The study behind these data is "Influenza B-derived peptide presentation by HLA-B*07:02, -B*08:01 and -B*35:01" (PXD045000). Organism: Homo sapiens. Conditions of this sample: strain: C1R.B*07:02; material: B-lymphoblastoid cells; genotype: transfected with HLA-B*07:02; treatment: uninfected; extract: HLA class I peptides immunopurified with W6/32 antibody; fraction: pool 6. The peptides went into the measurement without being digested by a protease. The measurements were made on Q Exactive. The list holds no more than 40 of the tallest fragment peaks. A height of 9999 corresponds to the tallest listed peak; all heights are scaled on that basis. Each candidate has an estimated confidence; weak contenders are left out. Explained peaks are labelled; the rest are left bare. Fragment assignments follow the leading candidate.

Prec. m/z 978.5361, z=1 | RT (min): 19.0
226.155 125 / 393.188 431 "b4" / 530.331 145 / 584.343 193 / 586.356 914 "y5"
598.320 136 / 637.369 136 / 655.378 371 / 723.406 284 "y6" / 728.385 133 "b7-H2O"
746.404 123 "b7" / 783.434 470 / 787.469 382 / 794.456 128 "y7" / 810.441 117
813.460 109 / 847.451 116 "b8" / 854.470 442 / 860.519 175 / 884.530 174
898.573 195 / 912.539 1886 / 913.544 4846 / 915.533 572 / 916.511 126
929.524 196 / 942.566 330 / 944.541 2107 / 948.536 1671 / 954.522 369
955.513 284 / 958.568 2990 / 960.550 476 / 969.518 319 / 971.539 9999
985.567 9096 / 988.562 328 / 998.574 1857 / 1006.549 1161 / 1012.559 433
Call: SPAHPKQTL
P(correct): 90%
Other contenders: -
Molecular formula: C43H71N13O13
Calculated mass: 977.5294 Da
Mass error: -0.6 ppm
Matched intensity: 5%
Cleavages seen: 5 of 8
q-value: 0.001
Protein match: Bromodomain adjacent to zinc finger domain protein 2B (BAZ2B, Q9UIF8)
Protein positions: 467-475
Stretches of unproven order: S1-P2, P5-Q7